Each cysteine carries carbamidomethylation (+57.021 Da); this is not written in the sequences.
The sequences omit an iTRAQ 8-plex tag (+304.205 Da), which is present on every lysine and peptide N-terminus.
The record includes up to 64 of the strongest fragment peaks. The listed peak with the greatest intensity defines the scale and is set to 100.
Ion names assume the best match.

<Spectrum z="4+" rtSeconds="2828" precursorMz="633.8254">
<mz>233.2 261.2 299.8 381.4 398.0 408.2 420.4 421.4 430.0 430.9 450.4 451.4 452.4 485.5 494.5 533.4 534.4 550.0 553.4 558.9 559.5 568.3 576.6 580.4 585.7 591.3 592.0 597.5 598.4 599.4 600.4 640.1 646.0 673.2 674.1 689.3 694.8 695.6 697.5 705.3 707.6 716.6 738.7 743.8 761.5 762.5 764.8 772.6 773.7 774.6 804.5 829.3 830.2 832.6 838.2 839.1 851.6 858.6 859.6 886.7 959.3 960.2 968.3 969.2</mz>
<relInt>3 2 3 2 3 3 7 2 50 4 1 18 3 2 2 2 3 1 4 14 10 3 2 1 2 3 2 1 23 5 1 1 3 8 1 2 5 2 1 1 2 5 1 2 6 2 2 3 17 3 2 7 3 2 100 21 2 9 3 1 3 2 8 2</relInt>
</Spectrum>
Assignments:
- y1 +K, 451.4
- y2 +M[Oxidation], 598.4
- y2++, 299.8
- y3 +Y, 761.5
- y3++, 381.4
- y4 +P, 858.6
- y4++, 430.0
- b1 +D, 420.4
- b7++, 558.9
- b9++ +ID, 673.2
- b10++ +S, 716.6
- b11++ +N, 773.7
- b12++ +E, 838.2
- b14++ +PY, 968.3
- b1 isotope, 421.4
- y1 isotope, 452.4
- y2 isotope, 599.4
- y3 isotope, 762.5
- y4 isotope, 859.6
First choice: DLRDPSQIDSNEPYM[Oxidation]K (near certain, 99%)
Mods: oxidation on M15 | Elemental formula: C94[13C]14H174N28[15N]2O37S | Matched intensity: 69% | Bonds covered: 9 of 15 | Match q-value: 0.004 | Precursor neutral mass: 2531.272 Da | Order taken from the database: L2-Q7, I8-D9

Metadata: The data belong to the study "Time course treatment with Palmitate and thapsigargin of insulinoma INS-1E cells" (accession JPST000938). The sample comes from Rattus rattus. Conditions of this sample: material: INS-1E insulinoma cells; strain: INS-1E. Proteolysis was carried out with trypsin. Instrument and fragmentation method: LTQ Orbitrap Velos, CID. Fragment tolerance: 0.5 m/z.